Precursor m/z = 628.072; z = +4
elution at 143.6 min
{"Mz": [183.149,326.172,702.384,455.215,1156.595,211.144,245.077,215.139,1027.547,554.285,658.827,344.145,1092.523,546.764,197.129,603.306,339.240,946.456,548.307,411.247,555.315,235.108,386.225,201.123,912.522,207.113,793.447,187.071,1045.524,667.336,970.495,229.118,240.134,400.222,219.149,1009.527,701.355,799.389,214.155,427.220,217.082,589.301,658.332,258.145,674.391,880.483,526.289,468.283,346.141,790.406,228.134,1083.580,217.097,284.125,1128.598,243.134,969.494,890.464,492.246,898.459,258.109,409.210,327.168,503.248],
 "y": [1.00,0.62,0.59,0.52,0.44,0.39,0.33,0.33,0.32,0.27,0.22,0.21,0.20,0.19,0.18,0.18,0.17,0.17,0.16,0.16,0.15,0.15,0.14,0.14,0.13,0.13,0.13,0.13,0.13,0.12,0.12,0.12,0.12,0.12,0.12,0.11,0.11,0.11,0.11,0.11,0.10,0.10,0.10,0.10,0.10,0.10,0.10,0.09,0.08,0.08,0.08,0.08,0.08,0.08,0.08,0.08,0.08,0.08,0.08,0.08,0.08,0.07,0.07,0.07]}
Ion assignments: {"215.139": "a2", "243.134": "b2", "411.247": "y3", "503.248": "y8^2", "546.764": "y9^2", "548.307": "y4", "603.306": "y10^2", "658.332": "y11-18^2", "658.827": "y11-17^2", "667.336": "y11^2", "790.406": "y13^2", "799.389": "b8-18", "890.464": "y7", "1092.523": "y9"}
Leading candidate: ELLTESGSIFVQISDENVHHVR (confidence 0.90)
Theoretical neutral mass: 2508.2609 Da | Source protein: site-specific DNA-methyltransferase (adenine-specific) (CT1729, Q8KBQ5) | Position in protein: 232-253 | Taxon: Chlorobaculum tepidum | Neutral mass: 2508.259 Da | Order not shown by the fragments: E1-L2, L3-I9, F10-V11, E16-V18, H20-R22

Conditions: The material is from Chlorobaculum tepidum TLS. Conditions of this sample: material: whole cell lysate; time: 20 hours post incubation. enzyme=trypsin. Note that fragmentation was by HCD.